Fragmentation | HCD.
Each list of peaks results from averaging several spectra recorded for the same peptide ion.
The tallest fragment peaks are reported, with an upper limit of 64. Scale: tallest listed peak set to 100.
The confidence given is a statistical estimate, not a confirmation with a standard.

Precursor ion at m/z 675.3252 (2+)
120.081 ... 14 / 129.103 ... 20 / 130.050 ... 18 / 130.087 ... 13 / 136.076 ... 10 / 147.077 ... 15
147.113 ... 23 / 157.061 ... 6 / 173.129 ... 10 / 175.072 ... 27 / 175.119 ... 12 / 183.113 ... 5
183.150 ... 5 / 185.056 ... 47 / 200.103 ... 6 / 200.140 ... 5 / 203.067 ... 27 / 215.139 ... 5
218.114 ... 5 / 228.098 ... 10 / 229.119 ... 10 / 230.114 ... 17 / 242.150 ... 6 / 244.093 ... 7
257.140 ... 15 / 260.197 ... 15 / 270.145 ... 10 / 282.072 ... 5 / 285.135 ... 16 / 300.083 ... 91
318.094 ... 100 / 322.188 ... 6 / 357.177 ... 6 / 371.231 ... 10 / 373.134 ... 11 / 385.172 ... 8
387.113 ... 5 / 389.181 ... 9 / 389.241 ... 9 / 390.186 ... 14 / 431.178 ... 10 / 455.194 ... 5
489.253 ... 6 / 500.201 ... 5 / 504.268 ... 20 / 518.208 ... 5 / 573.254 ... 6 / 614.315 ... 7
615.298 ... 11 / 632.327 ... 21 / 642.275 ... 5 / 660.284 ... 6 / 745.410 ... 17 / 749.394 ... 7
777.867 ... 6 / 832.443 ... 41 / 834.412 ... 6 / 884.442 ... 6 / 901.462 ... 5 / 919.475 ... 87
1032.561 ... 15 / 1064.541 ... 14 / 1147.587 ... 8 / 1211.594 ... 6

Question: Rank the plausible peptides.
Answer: DSDLSSIQDEIK
Reliability: near certain

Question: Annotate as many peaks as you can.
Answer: 129.103 y1-H2O+; 130.087 y1-NH3+; 147.113 y1+; 175.072 a2+; 185.056 b2-H2O+; 203.067 b2+; 229.119 internal DL; 242.150 internal IQ; 244.093 internal QD; 260.197 y2+; 300.083 b3-H2O+; 318.094 b3+; 357.177 internal IQD; 371.231 y3-H2O+; 373.134 internal QDE; 389.241 y3+; 431.178 b4+; 500.201 b5-H2O+; 504.268 y4+; 518.208 b5+; 614.315 y5-H2O+; 615.298 y5-NH3+; 632.327 y5+; 745.410 y6+; 832.443 y7+; 901.462 y8-H2O+; 919.475 y8+; 1032.561 y9+; 1147.587 y10+

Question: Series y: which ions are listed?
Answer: y1, y2, y3, y4, y5, y6, y7, y8, y9 and y10.